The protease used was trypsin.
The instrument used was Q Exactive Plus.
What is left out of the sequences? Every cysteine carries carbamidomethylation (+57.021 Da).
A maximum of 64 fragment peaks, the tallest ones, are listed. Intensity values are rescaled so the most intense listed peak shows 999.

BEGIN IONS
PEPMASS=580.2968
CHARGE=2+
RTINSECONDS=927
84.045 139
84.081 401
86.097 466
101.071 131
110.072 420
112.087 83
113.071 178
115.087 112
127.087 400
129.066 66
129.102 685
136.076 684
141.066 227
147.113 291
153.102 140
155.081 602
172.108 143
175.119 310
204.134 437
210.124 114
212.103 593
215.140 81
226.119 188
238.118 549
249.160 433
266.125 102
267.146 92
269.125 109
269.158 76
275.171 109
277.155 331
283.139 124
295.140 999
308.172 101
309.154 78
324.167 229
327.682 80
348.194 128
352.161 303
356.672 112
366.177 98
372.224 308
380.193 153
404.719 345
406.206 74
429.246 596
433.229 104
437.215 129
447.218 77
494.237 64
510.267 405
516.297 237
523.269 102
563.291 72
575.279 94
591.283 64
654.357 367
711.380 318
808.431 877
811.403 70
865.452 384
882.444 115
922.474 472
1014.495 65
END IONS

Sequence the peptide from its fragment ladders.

Taking the precursor at m/z 580.2968 with its charge of 2+, we get a neutral mass of 1158.579 Da.

Series: y; read from: C-terminus; start: water plus a proton (19.018):
y1 147.113: +128.095 = K
y2 204.134: +57.021 = G
y3 275.171: +71.037 = A
y4 372.224: +97.053 = P
y5 429.246: +57.022 = G
y7 654.357: +225.111 = a gap, perhaps P + Q
y8 711.380: +57.023 = G
y9 808.431: +97.051 = P
y10 865.452: +57.021 = G
y11 922.474: +57.022 = G
Remainder from the last y ion to MH+: 237.11 = a gap, left open

b series read N-terminus first; origin at a proton (1.007):
b1 84.045: +83.038 = G with the terminal +26.02
b2 141.066: +57.021 = G
b3 238.118: +97.052 = P
b4 295.140: +57.022 = G
b5 352.161: +57.021 = G

What the steps support is (+26)-GGPGGPG{225.111}GPAGK; they leave the rest open.

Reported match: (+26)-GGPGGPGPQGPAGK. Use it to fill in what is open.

Gap 225.111 -> PQ (225.111)
Its calculated mass is 1158.578 Da, and the precursor gives 1158.579.

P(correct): 90%
Labelled peaks:
147.113,y1
204.134,y2
275.171,y3
372.224,y4
429.246,y5
654.357,y7
327.682,y7 2+
711.380,y8
808.431,y9
404.719,y9 2+
865.452,y10
433.229,y10 2+
922.474,y11
510.267,y12 2+
84.045,b1
141.066,b2
238.118,b3
295.140,b4
352.161,b5
129.102,y1-H2O
113.071,a2
210.124,a3
267.146,a4
324.167,a5
127.087,internal GP-CO
129.066,internal AG
155.081,internal GP
212.103,internal GPG
226.119,internal PQ
269.125,internal GPGG
283.139,internal GPQ
309.154,internal PGGP
366.177,internal PGGPG
380.193,internal PGPQ
437.215,internal PGPQG
84.081,Imm-K-NH3
101.071,Imm-Q